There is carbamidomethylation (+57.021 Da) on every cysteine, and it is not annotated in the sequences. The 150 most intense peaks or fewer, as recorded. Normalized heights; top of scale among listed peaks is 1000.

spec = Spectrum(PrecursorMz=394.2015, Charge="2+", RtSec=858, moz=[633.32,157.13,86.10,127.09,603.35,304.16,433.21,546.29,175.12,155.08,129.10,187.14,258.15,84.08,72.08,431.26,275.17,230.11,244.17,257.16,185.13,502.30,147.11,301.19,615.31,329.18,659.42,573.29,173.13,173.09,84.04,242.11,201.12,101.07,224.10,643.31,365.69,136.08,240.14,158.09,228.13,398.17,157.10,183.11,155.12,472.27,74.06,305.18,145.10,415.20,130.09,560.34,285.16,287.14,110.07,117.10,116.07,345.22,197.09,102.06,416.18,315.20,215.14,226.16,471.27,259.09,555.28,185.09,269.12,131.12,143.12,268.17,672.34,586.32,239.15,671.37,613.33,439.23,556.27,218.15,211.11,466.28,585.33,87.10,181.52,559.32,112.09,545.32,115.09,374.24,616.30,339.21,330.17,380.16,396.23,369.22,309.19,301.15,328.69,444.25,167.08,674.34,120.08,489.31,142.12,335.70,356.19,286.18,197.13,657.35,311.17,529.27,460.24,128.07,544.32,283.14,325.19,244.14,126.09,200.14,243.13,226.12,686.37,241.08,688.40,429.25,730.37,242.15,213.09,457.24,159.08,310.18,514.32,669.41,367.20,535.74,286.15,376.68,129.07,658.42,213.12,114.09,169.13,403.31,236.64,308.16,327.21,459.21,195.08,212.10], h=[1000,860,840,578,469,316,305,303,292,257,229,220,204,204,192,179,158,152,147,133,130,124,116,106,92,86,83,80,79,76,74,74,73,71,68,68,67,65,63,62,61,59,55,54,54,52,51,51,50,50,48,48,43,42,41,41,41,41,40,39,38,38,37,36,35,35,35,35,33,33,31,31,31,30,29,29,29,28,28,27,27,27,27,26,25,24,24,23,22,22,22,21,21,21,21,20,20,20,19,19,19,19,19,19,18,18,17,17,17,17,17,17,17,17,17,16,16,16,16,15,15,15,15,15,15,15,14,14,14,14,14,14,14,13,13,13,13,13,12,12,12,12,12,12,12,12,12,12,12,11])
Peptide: GPSLEER
Confidence: 0.99
Also possible: none found
PTMs: none | Chemical formula: C32H54N10O13 | Calculated mass: 786.3872 Da | Precursor mass error: +1.6 ppm | Explained intensity: 44% | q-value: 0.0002 | Observed mass: 786.388 Da | Stretches of unproven order: none
Matched peaks:
y5: 633.32
imm(L/I): 86.10
a2: 127.09
y2: 304.16
y3: 433.21
y4: 546.29
y1: 175.12
b2: 155.08
y5-H2O: 615.31
internal-SL-CO: 173.13
imm(E-H2O): 84.04
b3: 242.11
internal-SL: 201.12
b3-H2O: 224.10
y6^2: 365.69
y1-NH3: 158.09
internal-PS-CO: 157.10
internal-SL-H2O: 183.11
y3-H2O: 415.20
y2-NH3: 287.14
imm(E): 102.06
y3-NH3: 416.18
internal-LE-CO: 215.14
internal-EE: 259.09
internal-PS: 185.09
imm(L/I) isotope: 87.10
imm(R-NH3): 112.09
y5-NH3: 616.30
internal-SLE: 330.17
internal-PS-H2O: 167.08
y4-NH3: 529.27
internal-LE: 243.13
internal-EE-H2O: 241.08
y6: 730.37
y5-H2O^2: 308.16
internal-SLEE: 459.21
Probable co-eluting peptide: AITAGVQK, 2+, precursor 394.24. Ions: y1 147.11, b2 185.13, y2 275.17, b3 286.18, y3 374.24, y4 431.26, y5 502.30, y6 603.35

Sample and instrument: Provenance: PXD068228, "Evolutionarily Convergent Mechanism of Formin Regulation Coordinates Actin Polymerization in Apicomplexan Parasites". Species of origin: Toxoplasma gondii ME49. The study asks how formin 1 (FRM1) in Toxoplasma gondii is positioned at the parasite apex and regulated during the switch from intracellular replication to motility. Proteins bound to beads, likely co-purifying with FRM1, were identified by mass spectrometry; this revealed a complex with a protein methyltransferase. Recorded for this sample: strain: ME49; extract: in-gel tryptic digest. Protein cleavage by trypsin. Spectrometer: Orbitrap Eclipse.